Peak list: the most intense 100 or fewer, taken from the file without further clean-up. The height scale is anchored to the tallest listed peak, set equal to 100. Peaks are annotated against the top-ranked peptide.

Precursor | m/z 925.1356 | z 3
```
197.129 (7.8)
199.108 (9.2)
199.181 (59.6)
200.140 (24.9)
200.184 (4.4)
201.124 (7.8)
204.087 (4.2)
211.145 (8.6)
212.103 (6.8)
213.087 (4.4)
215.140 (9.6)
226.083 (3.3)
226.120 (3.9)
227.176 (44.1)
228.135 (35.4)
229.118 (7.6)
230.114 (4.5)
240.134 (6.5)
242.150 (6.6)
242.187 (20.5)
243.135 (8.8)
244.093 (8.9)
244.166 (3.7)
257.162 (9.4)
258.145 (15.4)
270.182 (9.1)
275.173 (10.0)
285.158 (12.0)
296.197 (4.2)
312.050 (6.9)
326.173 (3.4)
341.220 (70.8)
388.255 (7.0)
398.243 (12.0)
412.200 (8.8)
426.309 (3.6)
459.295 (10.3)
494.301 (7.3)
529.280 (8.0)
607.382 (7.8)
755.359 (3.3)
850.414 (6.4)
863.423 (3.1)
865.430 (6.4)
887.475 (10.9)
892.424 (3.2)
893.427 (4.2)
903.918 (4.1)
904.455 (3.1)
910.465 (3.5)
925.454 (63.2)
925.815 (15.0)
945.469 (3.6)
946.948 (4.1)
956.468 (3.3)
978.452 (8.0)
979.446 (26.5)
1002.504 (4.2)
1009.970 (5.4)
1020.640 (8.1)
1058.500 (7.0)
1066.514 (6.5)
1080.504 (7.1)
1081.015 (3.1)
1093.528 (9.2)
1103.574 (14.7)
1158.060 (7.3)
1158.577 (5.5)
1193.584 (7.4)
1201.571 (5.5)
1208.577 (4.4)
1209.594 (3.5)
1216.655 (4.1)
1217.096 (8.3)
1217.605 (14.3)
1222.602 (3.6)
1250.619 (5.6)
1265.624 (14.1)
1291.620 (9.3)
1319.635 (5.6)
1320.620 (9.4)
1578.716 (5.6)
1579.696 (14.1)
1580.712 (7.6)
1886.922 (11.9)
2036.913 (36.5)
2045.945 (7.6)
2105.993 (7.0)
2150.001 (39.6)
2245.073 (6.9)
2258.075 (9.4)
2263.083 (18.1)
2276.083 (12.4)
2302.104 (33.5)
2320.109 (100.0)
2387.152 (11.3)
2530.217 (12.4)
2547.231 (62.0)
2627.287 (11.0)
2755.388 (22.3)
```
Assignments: y2 (275.17), y3 (388.26), y4 (459.30), y8 (887.48), y9 (1002.50), y16++ (903.92), y18 (2036.91), y19 (2150.00), y20 (2263.08), y21 (2320.11), y22++ (1217.10), y23 (2547.23), b2 (227.18), b3 (341.22), b17 (1886.92), b20++ (1093.53), b21++ (1158.06), b22++ (1193.58), b24 (2627.29), y2-H2O (257.16), y2-NH3 (258.15), y20-H2O (2245.07), y21-H2O (2302.10), y22-NH3++ (1208.58), y23-NH3 (2530.22), b5-NH3 (494.30), b6-NH3 (607.38), a2 (199.18), int. IT-H2O (197.13), int. LN-CO (200.14), int. EV-CO (201.12), int. IT (215.14), int. LN (228.14), int. EV (229.12), int. LQ (242.15), int. NLG (285.16), int. LNLG (398.24), a2 isotope (200.18), y22++ isotope (1217.61)
Leading candidate: LLNLGLITESQAHTLEDEVAEALQK + a calcium ion in place of two protons (+37.947 Da) (site open)
Probability: 0.90
Protein's organism: Mus musculus

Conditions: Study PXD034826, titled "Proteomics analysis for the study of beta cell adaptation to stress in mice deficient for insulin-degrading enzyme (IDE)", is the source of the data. The sample was taken from Mus musculus. Conditions of this sample: strain: NOD; material: pancreatic islets. Digest: trypsin. The instrument in this experiment was timsTOF. Multiply charged fragments may be listed at their singly charged m/z, since the data were charge-deconvoluted.